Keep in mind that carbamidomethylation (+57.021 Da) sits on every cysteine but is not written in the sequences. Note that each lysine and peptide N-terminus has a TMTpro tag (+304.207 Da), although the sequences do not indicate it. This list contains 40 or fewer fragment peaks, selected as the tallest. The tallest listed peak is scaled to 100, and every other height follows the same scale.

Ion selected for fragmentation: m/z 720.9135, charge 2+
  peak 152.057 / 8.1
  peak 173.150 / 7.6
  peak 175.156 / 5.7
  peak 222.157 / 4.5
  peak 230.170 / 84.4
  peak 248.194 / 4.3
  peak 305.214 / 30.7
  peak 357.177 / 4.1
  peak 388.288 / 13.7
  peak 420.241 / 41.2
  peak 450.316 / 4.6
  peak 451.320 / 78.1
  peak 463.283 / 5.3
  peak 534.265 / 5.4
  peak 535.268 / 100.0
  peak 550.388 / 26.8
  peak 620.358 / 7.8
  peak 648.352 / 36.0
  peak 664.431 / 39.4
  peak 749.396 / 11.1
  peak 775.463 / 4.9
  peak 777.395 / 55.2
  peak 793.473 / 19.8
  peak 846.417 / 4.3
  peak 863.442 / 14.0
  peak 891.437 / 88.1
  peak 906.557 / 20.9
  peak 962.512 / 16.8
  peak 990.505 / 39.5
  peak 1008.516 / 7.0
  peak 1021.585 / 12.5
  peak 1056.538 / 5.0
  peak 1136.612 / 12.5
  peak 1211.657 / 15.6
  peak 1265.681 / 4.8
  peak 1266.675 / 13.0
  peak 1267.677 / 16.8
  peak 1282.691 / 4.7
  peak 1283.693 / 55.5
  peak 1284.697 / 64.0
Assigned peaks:
y1 451.320
y2 550.388
y3 664.431
y4 793.473
y5 906.557
y6 1021.585
b1 420.241
b2 535.268
b3 648.352
b4 777.395
b5 891.437
b6 990.505
y4-H2O 775.463
a3 620.358
a4 749.396
a5 863.442
a6 962.512
int(LEN) 357.177
whole tag 305.214
Interpretation: DDLENVK - 99%
Molecular formula: C50[13C]14H107N11[15N]4O21 | Calculated mass: 1439.8117 Da | Mass error: +0.5 ppm | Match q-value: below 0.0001 | Protein's organism: Homo sapiens

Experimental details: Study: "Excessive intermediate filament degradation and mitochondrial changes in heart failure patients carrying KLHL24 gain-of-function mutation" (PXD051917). This one is from Homo sapiens. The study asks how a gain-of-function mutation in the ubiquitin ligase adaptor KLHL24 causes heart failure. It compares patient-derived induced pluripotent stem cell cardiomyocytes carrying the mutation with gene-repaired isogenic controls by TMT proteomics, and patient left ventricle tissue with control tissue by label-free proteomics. Proteolytic enzyme: trypsin. Instrument used: Orbitrap Exploris 480. Fragmentation used: HCD.